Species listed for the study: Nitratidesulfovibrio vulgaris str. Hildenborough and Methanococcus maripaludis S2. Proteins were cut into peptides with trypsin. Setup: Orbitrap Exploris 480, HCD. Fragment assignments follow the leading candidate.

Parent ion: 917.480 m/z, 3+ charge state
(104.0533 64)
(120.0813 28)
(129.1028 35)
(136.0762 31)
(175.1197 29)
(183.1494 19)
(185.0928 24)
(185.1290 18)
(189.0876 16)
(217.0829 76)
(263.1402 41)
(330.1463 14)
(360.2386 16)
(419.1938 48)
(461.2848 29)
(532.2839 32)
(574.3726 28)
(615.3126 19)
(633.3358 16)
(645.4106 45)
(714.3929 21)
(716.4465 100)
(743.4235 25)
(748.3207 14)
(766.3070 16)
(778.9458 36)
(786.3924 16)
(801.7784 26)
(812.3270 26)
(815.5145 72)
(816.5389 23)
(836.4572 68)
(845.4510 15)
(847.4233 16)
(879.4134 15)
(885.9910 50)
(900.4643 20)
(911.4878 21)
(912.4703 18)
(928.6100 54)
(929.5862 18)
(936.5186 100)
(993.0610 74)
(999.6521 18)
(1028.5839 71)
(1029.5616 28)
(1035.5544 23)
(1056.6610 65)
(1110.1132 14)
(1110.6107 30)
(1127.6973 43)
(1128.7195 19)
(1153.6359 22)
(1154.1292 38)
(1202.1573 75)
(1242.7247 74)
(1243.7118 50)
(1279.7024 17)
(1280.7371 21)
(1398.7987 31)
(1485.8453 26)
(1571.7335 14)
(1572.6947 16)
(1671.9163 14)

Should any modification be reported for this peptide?
The answer is no.

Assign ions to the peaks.
- y1, 175.1197
- y3, 360.2386
- y4, 461.2848
- y5, 574.3726
- y6, 645.4106
- y7, 716.4465
- y8, 815.5145
- y9, 928.6100
- y11, 1056.6610
- y12, 1127.6973
- y13, 1242.7247
- y15, 1398.7987
- y16, 1485.8453
- y16++, 743.4235
- y17++, 778.9458
- y18, 1671.9163
- y18++, 836.4572
- y19++, 885.9910
- y20++, 936.5186
- y21++, 993.0610
- y22++, 1028.5839
- y23++, 1110.1132
- y24++, 1153.6359
- y25++, 1202.1573
- y25+++, 801.7784
- y26+++, 845.4510
- b2, 217.0829
- b7, 766.3070
- a2, 189.0876
- parent-H2O+++, 911.4878
- int. PS, 185.0928
- int. AL, 185.1290
- int. PSYA, 419.1938
- int. PSYAL, 532.2839
- M immonium, 104.0533
- Y immonium, 136.0762
- y23++ iso1, 1110.6107
- y24++ iso1, 1154.1292

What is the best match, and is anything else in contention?
TDMPSYALTVDASGVDAGALVAALTGKR (confident)